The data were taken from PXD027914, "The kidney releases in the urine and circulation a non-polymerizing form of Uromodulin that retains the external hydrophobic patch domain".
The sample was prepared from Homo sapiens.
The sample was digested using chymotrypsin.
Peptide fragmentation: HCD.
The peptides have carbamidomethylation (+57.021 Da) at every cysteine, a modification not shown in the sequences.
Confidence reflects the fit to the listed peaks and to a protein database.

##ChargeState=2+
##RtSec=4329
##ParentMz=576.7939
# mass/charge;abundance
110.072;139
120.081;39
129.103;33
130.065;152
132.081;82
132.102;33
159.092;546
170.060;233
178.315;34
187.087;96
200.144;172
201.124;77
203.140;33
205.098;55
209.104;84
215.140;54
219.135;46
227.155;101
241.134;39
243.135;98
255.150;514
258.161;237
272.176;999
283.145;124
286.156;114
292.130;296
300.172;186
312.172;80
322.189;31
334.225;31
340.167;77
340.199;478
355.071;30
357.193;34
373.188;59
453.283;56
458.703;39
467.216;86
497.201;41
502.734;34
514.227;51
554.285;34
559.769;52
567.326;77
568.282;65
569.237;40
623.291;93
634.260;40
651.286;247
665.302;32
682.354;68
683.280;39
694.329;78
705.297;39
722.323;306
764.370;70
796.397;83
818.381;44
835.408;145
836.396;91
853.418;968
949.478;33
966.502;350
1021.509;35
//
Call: WLGNDNIHAL
Estimated confidence: 99%
Calculated monoisotopic mass: 1151.5724 Da | Mass error: +0.8 ppm | Intensity explained: 54% | Bond coverage: 9 of 9 | Neutral mass: 1151.573 Da
Interpreted peaks:
- 110.072: immonium H
- 132.102: y1
- 159.092: immonium W
- 203.140: y2
- 209.104: int(HA)
- 272.176: a2
- 300.172: b2
- 322.189: y3-H2O
- 340.199: y3
- 357.193: b3
- 453.283: y4
- 467.216: b8-NH3++
- 502.734: b9-NH3++
- 567.326: y5
- 568.282: p-NH3++
- 569.237: b5-NH3
- 682.354: y6
- 683.280: b6-NH3
- 796.397: y7
- 835.408: y8-H2O
- 836.396: y8-NH3
- 853.418: y8
- 949.478: y9-NH3
- 966.502: y9